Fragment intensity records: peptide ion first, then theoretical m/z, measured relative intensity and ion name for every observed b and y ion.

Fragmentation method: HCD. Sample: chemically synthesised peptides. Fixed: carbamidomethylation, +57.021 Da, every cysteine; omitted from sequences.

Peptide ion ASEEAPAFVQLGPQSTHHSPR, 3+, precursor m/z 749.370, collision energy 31
#1 159.076   8 <b2>
#2 175.119   2 <y1>
#3 272.172   9 <y2>
#4 288.119   5 <b3>
#5 317.164   3 <y5++>
#6 359.204   13 <y3>
#7 417.162   16 <b4>
#8 475.234   2 <y8++>
#9 488.199   8 <b5>
#10 496.263   10 <y4>
#11 523.760   4 <y9++>
#12 552.271   9 <y10++>
#13 608.813   6 <y11++>
#14 633.322   4 <y5>
#15 672.842   8 <y12++>
#16 722.376   13 <y13++>
#17 734.369   3 <y6>
#18 795.910   13 <y14++>
#19 821.401   4 <y7>
#20 831.429   7 <y15++>
#21 879.955   100 <y16++>
#22 915.474   21 <y17++>
#23 979.995   9 <y18++>
#24 1036.495   1 <b20++>
#25 1044.516   5 <y19++>
#26 1046.513   11 <y9>
#27 1103.534   27 <y10>
#28 1216.618   9 <y11>
#29 1344.677   6 <y12>
#30 1443.745   2 <y13>

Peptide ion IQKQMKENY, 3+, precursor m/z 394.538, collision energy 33
#1 182.081   100 <y1>
#2 242.150   44 <b2>
#3 277.134   2 <y4++>
#4 296.124   11 <y2>
#5 370.245   5 <b3>
#6 425.167   3 <y3>
#7 443.744   12 <b7++>
#8 470.731   8 <y7++>
#9 498.303   14 <b4>
#10 500.766   4 <b8++>
#11 534.761   2 <y8++>
#12 553.262   27 <y4>
#13 629.344   8 <b5>
#14 684.302   14 <y5>
#15 812.361   9 <y6>
#16 886.482   3 <b7>
#17 940.456   3 <y7>

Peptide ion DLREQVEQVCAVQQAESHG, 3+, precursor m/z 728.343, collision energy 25
#1 213.098   12 <y2>
#2 229.118   26 <b2>
#3 300.130   20 <y3>
#4 378.667   13 <y7++>
#5 428.201   15 <y8++>
#6 429.173   28 <y4>
#7 435.719   24 <b7++>
#8 463.720   9 <y9++>
#9 499.749   86 <b8++>
#10 500.210   33 <y5>
#11 543.735   49 <y10++>
#12 549.283   76 <b9++>
#13 593.269   13 <y11++>
#14 628.269   52 <y6>
#15 629.298   40 <b10++>
#16 642.321   27 <b5>
#17 657.299   10 <y12++>
#18 664.817   57 <b11++>
#19 714.351   30 <b12++>
#20 741.389   59 <b6>
#21 756.327   100 <y7>
#22 842.410   14 <b14++>
#23 855.396   76 <y8>
#24 870.432   49 <b7>
#25 877.928   12 <b15++>
#26 926.433   62 <y9>
#27 942.449   7 <b16++>
#28 998.490   83 <b8>
#29 1086.463   92 <y10>
#30 1097.559   59 <b9>
#31 1185.532   16 <y11>
#32 1328.626   12 <b11>

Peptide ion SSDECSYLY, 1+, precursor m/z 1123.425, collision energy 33
#1 175.071   12 <b2>
#2 182.081   4 <y1>
#3 290.098   34 <b3>
#4 295.165   18 <y2>
#5 419.141   100 <b4>
#6 458.229   2 <y3>
#7 579.172   35 <b5>
#8 666.204   22 <b6>
#9 829.267   18 <b7>
#10 942.351   4 <b8>

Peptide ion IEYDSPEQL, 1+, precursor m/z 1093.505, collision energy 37
#1 132.102   7 <y1>
#2 243.134   100 <b2>
#3 260.160   22 <y2>
#4 389.203   3 <y3>
#5 406.197   2 <b3>
#6 486.256   20 <y4>
#7 521.224   3 <b4>
#8 573.288   2 <y5>
#9 608.256   1 <b5>

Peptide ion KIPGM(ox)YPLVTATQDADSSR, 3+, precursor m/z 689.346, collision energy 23
#1 175.119   4 <y1>
#2 242.186   23 <b2>
#3 262.151   4 <y2>
#4 349.183   17 <y3>
#5 353.683   1 <b6++>
#6 389.670   13 <y7++>
#7 396.261   1 <b4>
#8 402.210   17 <b7++>
#9 440.194   35 <y8++>
#10 458.752   13 <b8++>
#11 464.210   18 <y4>
#12 475.712   11 <y9++>
#13 508.286   41 <b9++>
#14 526.236   29 <y10++>
#15 535.247   39 <y5>
#16 543.296   5 <b5>
#17 558.810   47 <b10++>
#18 575.770   9 <y11++>
#19 594.328   33 <b11++>
#20 644.852   34 <b12++>
#21 650.274   98 <y6>
#22 680.839   12 <y13++>
#23 706.359   14 <b6>
#24 708.881   10 <b13++>
#25 762.370   4 <y14++>
#26 766.395   11 <b14++>
#27 778.333   68 <y7>
#28 801.913   8 <b15++>
#29 859.427   5 <b16++>
#30 879.380   100 <y8>
#31 902.943   3 <b17++>
#32 912.925   20 <y17++>
#33 916.496   36 <b8>
#34 946.459   3 <b18++>
#35 950.417   35 <y9>
#36 1015.565   45 <b9>
#37 1051.465   46 <y10>
#38 1116.612   14 <b10>
#39 1150.533   7 <y11>
#40 1187.649   15 <b11>
#41 1288.697   5 <b12>

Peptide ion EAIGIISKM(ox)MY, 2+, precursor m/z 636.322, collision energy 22
#1 182.081   30 <y1>
#2 201.087   30 <b2>
#3 313.122   18 <y2>
#4 314.171   17 <b3>
#5 371.193   24 <b4>
#6 406.747   2 <b8++>
#7 460.157   8 <y3>
#8 479.740   2 <y8++>
#9 480.265   22 <b9++>
#10 484.277   32 <b5>
#11 536.282   25 <y9++>
#12 545.785   10 <b10++>
#13 571.801   2 <y10++>
#14 588.252   14 <y4>
#15 597.361   12 <b6>
#16 675.284   58 <y5>
#17 684.393   5 <b7>
#18 788.368   100 <y6>
#19 812.488   13 <b8>
#20 901.452   15 <y7>
#21 958.474   72 <y8>
#22 959.523   43 <b9>
#23 1071.558   12 <y9>
#24 1090.563   21 <b10>